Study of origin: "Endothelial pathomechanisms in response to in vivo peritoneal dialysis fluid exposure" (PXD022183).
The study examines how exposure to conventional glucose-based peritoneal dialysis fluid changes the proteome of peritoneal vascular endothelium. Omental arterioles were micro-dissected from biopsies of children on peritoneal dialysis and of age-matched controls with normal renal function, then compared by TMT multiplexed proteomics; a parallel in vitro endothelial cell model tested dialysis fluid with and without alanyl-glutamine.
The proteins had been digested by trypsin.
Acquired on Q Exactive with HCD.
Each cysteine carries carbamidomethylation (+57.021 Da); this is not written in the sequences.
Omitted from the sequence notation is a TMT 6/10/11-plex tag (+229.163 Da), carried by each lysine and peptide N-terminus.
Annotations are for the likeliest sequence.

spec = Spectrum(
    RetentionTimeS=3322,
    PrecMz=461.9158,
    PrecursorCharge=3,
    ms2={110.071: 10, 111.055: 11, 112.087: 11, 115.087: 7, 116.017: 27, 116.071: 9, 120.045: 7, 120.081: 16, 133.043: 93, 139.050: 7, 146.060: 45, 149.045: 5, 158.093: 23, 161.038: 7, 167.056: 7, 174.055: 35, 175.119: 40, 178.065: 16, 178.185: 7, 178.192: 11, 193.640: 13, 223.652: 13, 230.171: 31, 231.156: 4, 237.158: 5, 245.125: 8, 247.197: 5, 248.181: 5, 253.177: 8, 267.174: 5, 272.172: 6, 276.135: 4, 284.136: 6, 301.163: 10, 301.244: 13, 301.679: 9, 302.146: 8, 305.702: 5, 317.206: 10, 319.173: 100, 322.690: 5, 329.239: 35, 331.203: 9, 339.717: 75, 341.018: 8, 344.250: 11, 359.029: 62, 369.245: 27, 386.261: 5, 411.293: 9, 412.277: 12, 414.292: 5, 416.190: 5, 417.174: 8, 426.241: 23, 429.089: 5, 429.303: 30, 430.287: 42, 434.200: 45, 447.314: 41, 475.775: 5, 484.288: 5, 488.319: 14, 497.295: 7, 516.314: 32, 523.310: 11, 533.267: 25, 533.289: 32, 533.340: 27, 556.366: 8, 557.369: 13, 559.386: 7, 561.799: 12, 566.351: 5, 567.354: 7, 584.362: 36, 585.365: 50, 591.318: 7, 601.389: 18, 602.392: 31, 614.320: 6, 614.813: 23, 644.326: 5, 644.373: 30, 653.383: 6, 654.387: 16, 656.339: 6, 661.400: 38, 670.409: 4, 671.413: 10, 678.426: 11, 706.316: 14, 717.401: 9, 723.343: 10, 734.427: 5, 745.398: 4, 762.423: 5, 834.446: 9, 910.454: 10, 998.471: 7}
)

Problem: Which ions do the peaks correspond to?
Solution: y1 (175.119), y3 (319.173), y4 (434.200), y5 (533.267), y6 (723.343), y8 (998.471), b1^2 (193.640), b2 (533.340), b2^2 (267.174), b3 (661.400), b3^2 (331.203), b4^2 (426.241), b5^2 (475.775), b6^2 (533.289), b7^2 (561.799), y1-17 (158.093), y2-17 (245.125), y3-18 (301.163), y3-17 (302.146), y4-18 (416.190), y4-17 (417.174), y6-17 (706.316), b2-17 (516.314), b3-17 (644.373), b3-17^2 (322.690), b4-17 (834.446), immonium R-17 (112.087), immonium F (120.081), tag ion (230.171)

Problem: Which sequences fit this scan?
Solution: RFQW(kyn)VDGSR [0.90]

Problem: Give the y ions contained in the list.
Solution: y1, y3, y4, y5, y6 and y8.

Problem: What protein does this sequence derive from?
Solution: Bone marrow proteoglycan (PRG2, P13727), residues 171 to 179.

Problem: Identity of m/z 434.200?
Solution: m/z 434.200 corresponds to y4, i.e. the last 4 residues (DGSR), charge 1+.